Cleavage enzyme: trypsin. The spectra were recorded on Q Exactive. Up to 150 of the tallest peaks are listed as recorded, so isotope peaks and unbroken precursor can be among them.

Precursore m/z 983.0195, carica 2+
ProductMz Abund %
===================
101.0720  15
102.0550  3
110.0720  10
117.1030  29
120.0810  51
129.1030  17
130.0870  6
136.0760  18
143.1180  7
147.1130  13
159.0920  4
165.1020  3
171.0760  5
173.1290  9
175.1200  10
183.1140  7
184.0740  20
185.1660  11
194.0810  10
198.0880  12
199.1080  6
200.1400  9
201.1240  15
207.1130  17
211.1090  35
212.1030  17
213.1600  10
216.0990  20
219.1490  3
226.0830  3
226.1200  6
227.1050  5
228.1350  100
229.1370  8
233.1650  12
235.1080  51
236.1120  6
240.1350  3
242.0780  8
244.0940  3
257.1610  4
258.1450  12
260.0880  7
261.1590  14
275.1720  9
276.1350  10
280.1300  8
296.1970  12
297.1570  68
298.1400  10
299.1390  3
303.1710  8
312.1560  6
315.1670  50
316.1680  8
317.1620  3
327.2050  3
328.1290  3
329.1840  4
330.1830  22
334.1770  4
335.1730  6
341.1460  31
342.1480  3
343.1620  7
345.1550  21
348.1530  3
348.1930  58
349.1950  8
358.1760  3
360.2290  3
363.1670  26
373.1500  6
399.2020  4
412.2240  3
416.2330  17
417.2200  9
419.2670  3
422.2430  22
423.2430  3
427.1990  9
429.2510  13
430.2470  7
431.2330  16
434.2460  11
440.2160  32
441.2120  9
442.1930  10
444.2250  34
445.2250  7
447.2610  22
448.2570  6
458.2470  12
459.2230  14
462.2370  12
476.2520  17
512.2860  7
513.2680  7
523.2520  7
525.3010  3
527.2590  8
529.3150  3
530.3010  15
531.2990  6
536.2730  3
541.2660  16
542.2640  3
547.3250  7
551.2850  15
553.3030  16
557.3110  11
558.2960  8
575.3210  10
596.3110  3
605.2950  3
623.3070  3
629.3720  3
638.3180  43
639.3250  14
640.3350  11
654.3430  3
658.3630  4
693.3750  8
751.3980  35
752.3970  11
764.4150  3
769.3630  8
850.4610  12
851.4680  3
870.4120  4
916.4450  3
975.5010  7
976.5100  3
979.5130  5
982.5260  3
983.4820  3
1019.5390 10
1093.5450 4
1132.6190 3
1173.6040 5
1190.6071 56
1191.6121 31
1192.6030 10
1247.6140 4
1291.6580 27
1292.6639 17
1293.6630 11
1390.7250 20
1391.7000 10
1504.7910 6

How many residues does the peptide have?
17 residues in total.

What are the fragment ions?
147.1130: y_1 +K | 275.1720: y_2 +Q | 422.2430: y_3 +F | 551.2850: y_4 +E | 638.3180: y_5 +S | 751.3980: y_6 +L | 850.4610: y_7 +V | 979.5130: y_8 +E | 1093.5450: y_9 +N | 1190.6071: y_10 +P | 1291.6580: y_11 +T | 1390.7250: y_12 +V | 228.1350: b_2 +VQ | 315.1670: b_3 +S | 462.2370: b_4 +F | 575.3210: b_5 +I | 129.1030: y_1-H2O | 130.0870: y_1-NH3 | 257.1610: y_2-H2O | 258.1450: y_2-NH3 | 211.1090: b_2-NH3 | 297.1570: b_3-H2O | 298.1400: b_3-NH3 | 444.2250: b_4-H2O | 557.3110: b_5-H2O | 558.2960: b_5-NH3 | 200.1400: a_2 | 547.3250: a_5 | 173.1290: VT-CO internal | 183.1140: VT-H2O internal | 185.1660: IV-CO internal | 198.0880: QS-H2O internal | 199.1080: TP internal | 201.1240: VT internal | 207.1130: SF-CO internal | 212.1030: PN internal | 213.1600: IV internal | 216.0990: QS internal | 226.0830: NE-H2O internal | 233.1650: FI-CO internal | 235.1080: SF internal | 244.0940: NE internal | 261.1590: FI internal | 276.1350: FQ internal | 330.1830: SFI-H2O internal | 341.1460: PNE internal | 343.1620: NEV internal | 345.1550: QSF-H2O internal | 348.1930: SFI internal | 360.2290: FIV internal | 363.1670: QSF internal | 440.2160: PNEV internal | 442.1930: TPNE internal | 447.2610: SFIV internal | 476.2520: QSFI internal | 553.3030: PNEVL internal | 640.3350: PNEVLS internal | 101.0720: imm Q | 102.0550: imm E | 120.0810: imm F | 229.1370: b_2 isotope | 236.1120: SF internal isotope | 316.1680: b_3 isotope | 342.1480: PNE internal isotope | 349.1950: SFI internal isotope | 423.2430: y_3 isotope | 445.2250: b_4-H2O isotope | 639.3250: y_5 isotope | 752.3970: y_6 isotope | 851.4680: y_7 isotope | 1191.6121: y_10 isotope | 1292.6639: y_11 isotope | 1293.6630: y_11 2nd isotope

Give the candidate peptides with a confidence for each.
VQSFIVTPNEVLSEFQK (secure)